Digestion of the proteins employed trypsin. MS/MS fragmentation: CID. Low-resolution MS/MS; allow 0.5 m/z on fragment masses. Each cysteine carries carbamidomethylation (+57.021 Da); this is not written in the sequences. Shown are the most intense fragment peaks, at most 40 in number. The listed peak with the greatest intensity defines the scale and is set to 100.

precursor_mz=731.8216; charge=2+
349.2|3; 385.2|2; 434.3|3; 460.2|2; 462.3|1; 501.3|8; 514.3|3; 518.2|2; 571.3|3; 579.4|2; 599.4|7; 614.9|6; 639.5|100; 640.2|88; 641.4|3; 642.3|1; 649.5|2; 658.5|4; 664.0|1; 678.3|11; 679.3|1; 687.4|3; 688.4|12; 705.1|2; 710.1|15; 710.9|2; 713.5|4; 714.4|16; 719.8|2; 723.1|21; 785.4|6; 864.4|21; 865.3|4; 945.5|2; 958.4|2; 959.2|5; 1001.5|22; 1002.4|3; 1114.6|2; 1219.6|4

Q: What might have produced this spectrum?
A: FSNIHWCNCPK
How sure: near certain

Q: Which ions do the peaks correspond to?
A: {"518.2": "y4+", "678.3": "y5+", "864.4": "y6+", "1001.5": "y7+", "1114.6": "y8+", "614.9": "y9++", "658.5": "y10++", "349.2": "b3+", "462.3": "b4+", "599.4": "b5+", "785.4": "b6+", "945.5": "b7+", "1219.6": "b9+", "434.3": "a4+", "571.3": "a5+", "723.1": "precursor-H2O++", "679.3": "y5+ M+1", "865.3": "y6+ M+1", "1002.4": "y7+ M+1"}

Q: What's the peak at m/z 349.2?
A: m/z 349.2 represents b3+, namely the first 3 residues (FSN), charge 1+.

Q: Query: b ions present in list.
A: b3, b4, b5, b6, b7 and b9.

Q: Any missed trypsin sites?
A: No.